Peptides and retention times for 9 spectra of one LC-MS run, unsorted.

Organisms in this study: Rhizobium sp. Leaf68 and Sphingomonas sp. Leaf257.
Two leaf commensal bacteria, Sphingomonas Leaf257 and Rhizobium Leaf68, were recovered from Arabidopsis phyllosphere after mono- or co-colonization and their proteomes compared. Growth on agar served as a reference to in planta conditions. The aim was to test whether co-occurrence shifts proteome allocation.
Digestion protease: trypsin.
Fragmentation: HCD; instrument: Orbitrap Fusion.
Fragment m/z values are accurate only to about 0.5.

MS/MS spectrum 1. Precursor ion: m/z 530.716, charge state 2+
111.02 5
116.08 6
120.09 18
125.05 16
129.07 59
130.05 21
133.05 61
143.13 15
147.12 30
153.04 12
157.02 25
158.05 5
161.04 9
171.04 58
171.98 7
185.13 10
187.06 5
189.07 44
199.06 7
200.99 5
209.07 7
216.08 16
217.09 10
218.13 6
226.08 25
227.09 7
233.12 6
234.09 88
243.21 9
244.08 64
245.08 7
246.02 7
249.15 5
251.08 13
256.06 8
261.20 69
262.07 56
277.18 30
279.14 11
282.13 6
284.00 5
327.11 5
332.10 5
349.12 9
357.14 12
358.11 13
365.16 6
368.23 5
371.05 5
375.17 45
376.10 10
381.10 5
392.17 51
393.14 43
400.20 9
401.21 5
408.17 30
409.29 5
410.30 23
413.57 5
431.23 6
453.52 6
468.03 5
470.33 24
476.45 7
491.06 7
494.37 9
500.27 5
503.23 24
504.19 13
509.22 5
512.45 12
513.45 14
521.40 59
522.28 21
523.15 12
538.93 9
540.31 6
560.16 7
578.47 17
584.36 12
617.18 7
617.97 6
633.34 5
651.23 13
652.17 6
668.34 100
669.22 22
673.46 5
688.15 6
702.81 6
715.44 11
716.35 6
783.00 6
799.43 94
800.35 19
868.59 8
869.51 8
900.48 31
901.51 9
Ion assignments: 147.12 y1 +K, 261.20 y2 +N, 392.17 y3 +M, 521.40 y4 +E, 668.34 y5 +F, 799.43 y6 +M, 400.20 y6++, 900.48 y7 +T, 540.31 b4, 129.07 y1-H2O, 243.21 y2-H2O, 503.23 y4-H2O, 244.08 b2-H2O, 375.17 b3-H2O, 651.23 b5-H2O, 133.05 a1, 234.09 a2, 365.16 a3, 120.09 imm(F), 376.10 b3-H2O M+1, 522.28 y4 M+1, 652.17 b5-H2O M+1, 901.51 y7 M+1
Call: C[+57.0215]TMFEMNK, probability 0.99
Recorded at 42.8 min

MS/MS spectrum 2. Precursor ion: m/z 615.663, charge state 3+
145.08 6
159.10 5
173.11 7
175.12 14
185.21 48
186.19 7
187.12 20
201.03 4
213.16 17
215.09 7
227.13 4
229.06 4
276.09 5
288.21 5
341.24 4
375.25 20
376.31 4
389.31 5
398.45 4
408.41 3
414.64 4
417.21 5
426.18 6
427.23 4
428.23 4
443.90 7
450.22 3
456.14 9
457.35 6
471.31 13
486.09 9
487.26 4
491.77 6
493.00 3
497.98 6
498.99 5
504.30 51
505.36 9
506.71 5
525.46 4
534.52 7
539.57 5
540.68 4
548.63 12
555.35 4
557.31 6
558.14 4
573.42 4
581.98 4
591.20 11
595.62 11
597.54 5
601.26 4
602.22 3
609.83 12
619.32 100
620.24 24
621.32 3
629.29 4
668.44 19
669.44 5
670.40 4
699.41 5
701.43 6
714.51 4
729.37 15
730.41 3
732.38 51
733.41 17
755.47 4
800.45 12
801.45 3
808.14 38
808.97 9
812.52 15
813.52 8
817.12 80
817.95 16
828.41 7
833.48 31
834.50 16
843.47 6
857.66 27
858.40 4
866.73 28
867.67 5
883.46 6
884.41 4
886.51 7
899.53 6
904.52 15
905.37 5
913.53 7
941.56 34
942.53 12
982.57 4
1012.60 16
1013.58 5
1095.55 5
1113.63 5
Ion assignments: 175.12 y1 +R, 288.21 y2 +I, 375.25 y3 +S, 504.30 y4 +E, 619.32 y5 +D, 732.38 y6 +L, 833.48 y7 +T, 904.52 y8 +A, 817.12 y15++, 866.73 y16++ +V, 213.16 b2 +IV, 668.44 b6, 755.47 b7 +S, 812.52 b8 +G, 941.56 b9 +E, 471.31 b9++, 1012.60 b10 +A, 1113.63 b11 +T, 557.31 b11++, 808.14 y15-H2O++, 857.66 y16-H2O++, 185.21 a2, 609.83 precursor-H2O+++, 376.31 y3 M+1, 505.36 y4 M+1, 620.24 y5 M+1, 669.44 b6 M+1, 733.41 y6 M+1, 813.52 b8 M+1, 834.50 y7 M+1, 905.37 y8 M+1, 942.53 b9 M+1, 1013.58 b10 M+1
Call: IVGRLESGEATLDESIR, probability 0.99
Recorded at 53.5 min

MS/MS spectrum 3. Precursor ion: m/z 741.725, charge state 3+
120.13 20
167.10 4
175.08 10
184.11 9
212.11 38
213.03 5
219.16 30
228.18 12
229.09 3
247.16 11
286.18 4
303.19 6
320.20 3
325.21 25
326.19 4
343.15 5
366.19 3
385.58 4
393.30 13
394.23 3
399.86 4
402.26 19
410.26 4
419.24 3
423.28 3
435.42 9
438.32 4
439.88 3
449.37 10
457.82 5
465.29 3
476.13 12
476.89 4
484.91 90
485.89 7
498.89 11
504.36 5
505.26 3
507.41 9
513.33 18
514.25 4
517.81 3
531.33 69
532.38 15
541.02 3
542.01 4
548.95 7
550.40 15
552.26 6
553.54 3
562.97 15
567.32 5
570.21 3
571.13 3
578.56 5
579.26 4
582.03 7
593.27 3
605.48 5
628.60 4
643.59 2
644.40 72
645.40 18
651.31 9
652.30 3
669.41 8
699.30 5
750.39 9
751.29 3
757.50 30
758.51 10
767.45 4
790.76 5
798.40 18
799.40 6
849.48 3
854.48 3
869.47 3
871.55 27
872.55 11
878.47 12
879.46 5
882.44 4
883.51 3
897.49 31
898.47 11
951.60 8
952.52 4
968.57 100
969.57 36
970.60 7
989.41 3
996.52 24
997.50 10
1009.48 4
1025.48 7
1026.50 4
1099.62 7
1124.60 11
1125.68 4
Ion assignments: 175.08 y1 +R, 303.19 y2 +Q, 402.26 y3 +V, 531.33 y4 +E, 644.40 y5 +I, 757.50 y6 +L, 871.55 y7 +N, 968.57 y8 +P, 484.91 y8++, 1099.62 y9 +M, 550.40 y9++, 247.16 b2 +VF, 419.24 b4 +GD, 669.41 b6 +IH, 798.40 b7 +E, 897.49 b8 +V, 449.37 b8++, 996.52 b9 +V, 498.89 b9++, 1124.60 b10 +Q, 562.97 b10++, 513.33 y4-H2O, 854.48 y7-NH3, 651.31 b6-H2O, 219.16 a2, 951.60 y8-NH3 or y16-H2O++, 120.13 imm(F), 645.40 y5 M+1, 652.30 b6-H2O M+1, 758.51 y6 M+1, 799.40 b7 M+1, 872.55 y7 M+1, 898.47 b8 M+1, 969.57 y8 M+1, 997.50 b9 M+1, 1125.68 b10 M+1
Call: VFGDIHEVVQMPNLIEVQR, probability 0.99
Recorded at 95.4 min

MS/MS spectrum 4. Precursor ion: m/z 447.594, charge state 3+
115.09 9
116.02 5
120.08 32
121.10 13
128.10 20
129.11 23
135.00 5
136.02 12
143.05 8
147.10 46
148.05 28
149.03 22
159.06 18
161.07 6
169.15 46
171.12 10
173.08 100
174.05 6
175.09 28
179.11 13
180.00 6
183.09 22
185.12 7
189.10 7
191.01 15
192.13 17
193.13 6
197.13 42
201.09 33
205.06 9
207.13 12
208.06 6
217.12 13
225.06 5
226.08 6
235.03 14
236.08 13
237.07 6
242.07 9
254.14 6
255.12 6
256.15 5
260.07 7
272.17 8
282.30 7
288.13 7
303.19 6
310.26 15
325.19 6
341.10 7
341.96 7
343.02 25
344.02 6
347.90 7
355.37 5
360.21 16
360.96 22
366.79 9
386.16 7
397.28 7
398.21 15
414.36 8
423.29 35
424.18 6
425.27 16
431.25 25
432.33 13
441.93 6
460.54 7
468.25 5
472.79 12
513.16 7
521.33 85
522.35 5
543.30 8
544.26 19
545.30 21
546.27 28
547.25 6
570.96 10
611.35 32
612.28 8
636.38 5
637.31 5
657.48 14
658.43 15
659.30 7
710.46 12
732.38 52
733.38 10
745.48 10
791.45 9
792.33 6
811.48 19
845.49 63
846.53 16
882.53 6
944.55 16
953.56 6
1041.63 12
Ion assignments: 175.09 y1 +R, 303.19 y2 +Q, 431.25 y3 +K, 546.27 y4 +D, 732.38 y5 +W, 366.79 y5++, 845.49 y6 +L, 423.29 y6++, 944.55 y7 +V, 472.79 y7++, 1041.63 y8 +P, 521.33 y8++, 570.96 y9++ +V, 201.09 b2 +VT, 397.28 b4 +VP, 398.21 b7++ +VLW, 183.09 b2-H2O, 173.08 a2, 272.17 a3, 159.06 imm(W), 547.25 y4 M+1, 733.38 y5 M+1, 846.53 y6 M+1
Call: VTVPVLWDKQR, probability 0.99
Recorded at 63.6 min

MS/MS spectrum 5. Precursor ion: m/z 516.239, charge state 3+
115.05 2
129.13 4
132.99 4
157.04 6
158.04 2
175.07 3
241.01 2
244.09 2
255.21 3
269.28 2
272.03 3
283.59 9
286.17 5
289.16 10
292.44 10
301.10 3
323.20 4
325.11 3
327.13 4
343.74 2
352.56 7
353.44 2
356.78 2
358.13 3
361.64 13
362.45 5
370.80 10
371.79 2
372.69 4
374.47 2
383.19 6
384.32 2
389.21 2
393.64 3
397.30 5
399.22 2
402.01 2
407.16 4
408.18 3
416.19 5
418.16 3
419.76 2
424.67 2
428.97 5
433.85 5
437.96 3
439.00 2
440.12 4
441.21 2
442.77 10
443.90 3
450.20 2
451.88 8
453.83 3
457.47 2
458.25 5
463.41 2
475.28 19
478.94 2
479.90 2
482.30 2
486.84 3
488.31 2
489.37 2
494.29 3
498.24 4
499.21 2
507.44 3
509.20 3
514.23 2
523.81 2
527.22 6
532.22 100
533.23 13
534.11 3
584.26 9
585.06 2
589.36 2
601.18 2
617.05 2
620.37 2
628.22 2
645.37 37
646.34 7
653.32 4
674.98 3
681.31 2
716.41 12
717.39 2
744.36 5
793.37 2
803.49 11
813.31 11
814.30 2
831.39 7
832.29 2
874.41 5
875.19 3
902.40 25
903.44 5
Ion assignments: 175.07 y1 +R, 289.16 y2 +N, 418.16 y3 +E, 475.28 y4 +G, 532.22 y5 +G, 645.37 y6 +I, 716.41 y7 +A, 803.49 y8 +S, 286.17 b2 +RE, 383.19 b3 +P, 527.22 b5 +GS, 584.26 b6 +G, 744.36 b7 +C[+57.0215], 372.69 b7++, 831.39 b8 +S, 416.19 b8++, 902.40 b9 +A, 451.88 b9++, 458.25 y4-NH3, 514.23 y5-H2O, 813.31 b8-H2O, 442.77 b9-H2O++, 129.13 a1, 384.32 b3 M+1, 533.23 y5 M+1, 585.06 b6 M+1, 646.34 y6 M+1, 717.39 y7 M+1, 832.29 b8 M+1, 903.44 b9 M+1
Call: REPGSGC[+57.0215]SAIGGENR, probability 0.99
Recorded at 16.4 min

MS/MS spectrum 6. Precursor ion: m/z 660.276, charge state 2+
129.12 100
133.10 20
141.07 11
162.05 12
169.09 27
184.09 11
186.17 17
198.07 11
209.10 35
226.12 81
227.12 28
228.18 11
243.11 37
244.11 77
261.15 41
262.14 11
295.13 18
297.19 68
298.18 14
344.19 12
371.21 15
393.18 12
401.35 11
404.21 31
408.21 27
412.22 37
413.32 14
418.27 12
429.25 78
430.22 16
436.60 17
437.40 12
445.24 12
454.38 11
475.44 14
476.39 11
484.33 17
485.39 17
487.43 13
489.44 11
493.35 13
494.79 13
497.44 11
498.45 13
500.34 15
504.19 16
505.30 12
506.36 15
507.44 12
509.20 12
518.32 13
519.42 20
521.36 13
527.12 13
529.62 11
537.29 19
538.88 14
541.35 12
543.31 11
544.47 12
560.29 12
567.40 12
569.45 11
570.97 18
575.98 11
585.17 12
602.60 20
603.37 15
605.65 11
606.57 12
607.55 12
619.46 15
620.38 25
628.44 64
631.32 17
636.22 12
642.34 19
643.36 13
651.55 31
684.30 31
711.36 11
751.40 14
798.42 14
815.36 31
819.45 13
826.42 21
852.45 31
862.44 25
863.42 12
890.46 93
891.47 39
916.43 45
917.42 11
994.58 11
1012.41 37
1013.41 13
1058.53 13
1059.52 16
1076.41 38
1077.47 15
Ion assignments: 261.15 y2 +NK, 408.21 y3 +M[+15.9949], 537.29 y4 +E, 684.30 y5 +F, 815.36 y6 +M, 916.43 y7 +T, 1076.41 y8 +C[+57.0215], 538.88 y8++, 244.11 b2 +DK, 404.21 b3 +C[+57.0215], 636.22 b5 +TM, 129.12 y1-H2O, 243.11 y2-H2O, 226.12 b2-H2O, 651.55 precursor-H2O++, 917.42 y7 M+1, 1077.47 y8 M+1
Call: DKC[+57.0215]TMFEM[+15.9949]NK, probability 0.99
Recorded at 23.4 min

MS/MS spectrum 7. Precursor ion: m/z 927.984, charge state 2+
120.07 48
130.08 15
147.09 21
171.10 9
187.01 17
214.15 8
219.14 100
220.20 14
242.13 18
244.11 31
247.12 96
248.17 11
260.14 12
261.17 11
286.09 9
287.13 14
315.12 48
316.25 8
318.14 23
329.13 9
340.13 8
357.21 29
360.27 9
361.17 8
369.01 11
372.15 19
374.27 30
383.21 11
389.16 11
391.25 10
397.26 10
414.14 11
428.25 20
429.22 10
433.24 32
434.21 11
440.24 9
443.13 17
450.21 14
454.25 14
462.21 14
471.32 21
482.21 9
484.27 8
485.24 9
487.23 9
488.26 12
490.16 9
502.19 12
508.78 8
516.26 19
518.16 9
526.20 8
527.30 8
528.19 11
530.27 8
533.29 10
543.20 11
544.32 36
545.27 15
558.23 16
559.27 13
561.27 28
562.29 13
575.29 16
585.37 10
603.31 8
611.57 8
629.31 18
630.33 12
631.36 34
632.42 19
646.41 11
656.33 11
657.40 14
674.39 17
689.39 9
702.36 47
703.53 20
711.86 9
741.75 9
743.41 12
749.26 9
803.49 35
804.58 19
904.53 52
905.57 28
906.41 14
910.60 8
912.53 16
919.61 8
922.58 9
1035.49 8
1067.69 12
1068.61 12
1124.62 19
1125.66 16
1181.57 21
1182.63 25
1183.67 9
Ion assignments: 147.09 y1 +K, 260.14 y2 +I, 374.27 y3 +N, 487.23 y4 +L, 544.32 y5 +G, 631.36 y6 +S, 702.36 y7 +A, 803.49 y8 +T, 904.53 y9 +T, 1067.69 y10 +Y, 1124.62 y11 +G, 1181.57 y12 +G, 711.86 y14++ +QL, 247.12 b2 +FV, 318.14 b3 +A, 433.24 b4 +D, 561.27 b5 +Q, 674.39 b6 +L, 130.08 y1-NH3, 242.13 y2-H2O, 357.21 y3-NH3, 543.20 b5-H2O, 656.33 b6-H2O, 657.40 b6-NH3, 1035.49 b10-NH3, 219.14 a2, 533.29 a5, 646.41 a6, 434.21 b4 M+1, 545.27 y5 M+1, 562.29 b5 M+1, 703.53 y7 M+1, 804.58 y8 M+1, 905.57 y9 M+1, 1125.66 y11 M+1
Call: FVADQLGGYTTASGLNIK, probability 0.99
Recorded at 74.6 min

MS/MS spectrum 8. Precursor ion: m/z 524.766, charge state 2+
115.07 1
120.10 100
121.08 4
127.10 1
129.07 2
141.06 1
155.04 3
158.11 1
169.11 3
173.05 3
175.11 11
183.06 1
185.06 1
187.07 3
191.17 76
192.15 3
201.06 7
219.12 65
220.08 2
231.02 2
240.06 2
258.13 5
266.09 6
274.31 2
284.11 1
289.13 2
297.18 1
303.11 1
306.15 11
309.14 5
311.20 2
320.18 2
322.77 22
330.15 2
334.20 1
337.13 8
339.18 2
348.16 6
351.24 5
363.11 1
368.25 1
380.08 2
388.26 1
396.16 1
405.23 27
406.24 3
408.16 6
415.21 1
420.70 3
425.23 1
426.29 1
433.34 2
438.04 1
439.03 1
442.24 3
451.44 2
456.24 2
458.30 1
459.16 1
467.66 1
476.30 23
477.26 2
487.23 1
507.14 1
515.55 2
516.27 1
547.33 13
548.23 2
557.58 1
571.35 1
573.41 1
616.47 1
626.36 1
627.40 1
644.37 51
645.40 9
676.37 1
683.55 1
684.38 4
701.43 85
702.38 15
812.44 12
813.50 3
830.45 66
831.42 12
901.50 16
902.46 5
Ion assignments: 175.11 y1 +R, 306.15 y2 +M, 476.30 y4 +AV, 547.33 y5 +A, 644.37 y6 +P, 322.77 y6++, 701.43 y7 +G, 351.24 y7++, 830.45 y8 +E, 901.50 y9 +A, 219.12 b2 +FA, 348.16 b3 +E, 289.13 y2-NH3, 684.38 y7-NH3, 812.44 y8-H2O, 201.06 b2-H2O, 191.17 a2, 320.18 a3, 405.23 b4 or y3, 477.26 y4 M+1, 548.23 y5 M+1, 645.40 y6 M+1, 702.38 y7 M+1, 831.42 y8 M+1, 902.46 y9 M+1
Call: FAEGPAAVMR, probability 0.99
Recorded at 44.7 min

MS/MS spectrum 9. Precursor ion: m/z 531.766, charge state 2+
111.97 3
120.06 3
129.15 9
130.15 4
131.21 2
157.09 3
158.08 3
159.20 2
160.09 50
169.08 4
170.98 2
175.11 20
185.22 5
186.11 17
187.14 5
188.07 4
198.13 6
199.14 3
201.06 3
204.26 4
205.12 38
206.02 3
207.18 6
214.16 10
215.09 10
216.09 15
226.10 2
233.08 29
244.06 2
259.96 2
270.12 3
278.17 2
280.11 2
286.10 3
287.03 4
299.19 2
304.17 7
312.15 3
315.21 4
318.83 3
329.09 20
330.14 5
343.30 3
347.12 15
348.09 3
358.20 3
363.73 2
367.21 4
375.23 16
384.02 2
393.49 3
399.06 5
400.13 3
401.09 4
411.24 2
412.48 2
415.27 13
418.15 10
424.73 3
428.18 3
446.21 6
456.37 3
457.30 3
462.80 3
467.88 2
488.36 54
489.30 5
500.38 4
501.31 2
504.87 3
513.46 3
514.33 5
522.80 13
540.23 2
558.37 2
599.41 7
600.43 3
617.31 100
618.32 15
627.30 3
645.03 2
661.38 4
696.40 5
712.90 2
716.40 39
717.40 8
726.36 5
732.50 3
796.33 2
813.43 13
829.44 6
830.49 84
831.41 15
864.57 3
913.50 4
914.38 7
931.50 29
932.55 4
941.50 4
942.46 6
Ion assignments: 175.11 y1 +R, 304.17 y2 +E, 375.23 y3 +A, 488.36 y4 +L, 617.31 y5 +E, 716.40 y6 +V, 830.49 y7 +N, 931.50 y8 +T, 233.08 b2 +MT, 347.12 b3 +N, 446.21 b4 +V, 157.09 y1-H2O, 358.20 y3-NH3, 599.41 y5-H2O, 813.43 y7-NH3, 913.50 y8-H2O, 215.09 b2-H2O, 216.09 b2-NH3, 329.09 b3-H2O, 428.18 b4-H2O, 205.12 a2, 522.80 precursor-H2O++, 489.30 y4 M+1, 600.43 y5-H2O M+1, 618.32 y5 M+1, 717.40 y6 M+1, 831.41 y7 M+1, 932.55 y8 M+1
Call: MTNVELAER, probability 0.99
Recorded at 32.4 min